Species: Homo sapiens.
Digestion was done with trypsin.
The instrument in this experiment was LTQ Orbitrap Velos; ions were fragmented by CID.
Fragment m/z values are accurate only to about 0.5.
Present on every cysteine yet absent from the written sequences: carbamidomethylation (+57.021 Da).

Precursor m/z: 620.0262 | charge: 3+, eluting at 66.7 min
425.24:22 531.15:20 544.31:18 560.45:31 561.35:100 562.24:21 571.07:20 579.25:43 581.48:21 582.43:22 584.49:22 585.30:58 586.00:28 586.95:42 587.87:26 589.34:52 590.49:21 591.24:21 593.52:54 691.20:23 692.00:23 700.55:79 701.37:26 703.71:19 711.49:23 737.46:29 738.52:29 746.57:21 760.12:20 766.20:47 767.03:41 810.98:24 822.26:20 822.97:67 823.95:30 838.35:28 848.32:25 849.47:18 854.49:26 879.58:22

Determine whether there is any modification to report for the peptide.
Yes, the peptide bears a SILAC label on K4, a SILAC label on K10 and a SILAC label on K15.

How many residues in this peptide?
Residues: 15.

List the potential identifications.
VNLK[Label:2H(4)]YDSWHK[Label:2H(4)]EVLSK[Label:2H(4)], 99%

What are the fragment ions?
{"y9²⁺": 561.35, "y5": 579.25, "y14³⁺": 586.95, "y11²⁺": 700.55, "y6": 711.49, "b6": 737.46, "y12²⁺": 766.20, "b13²⁺": 810.98, "y13²⁺": 822.97, "y7": 848.32, "b14²⁺": 854.49}

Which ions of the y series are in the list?
y5, y6, y7, y9, y11, y12, y13 and y14.

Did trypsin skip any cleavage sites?
The peptide contains none.

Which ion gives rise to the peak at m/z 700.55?
Peak at m/z 700.55, assigned y11²⁺: the last 11 residues (YDSWHKEVLSK), charge 2+.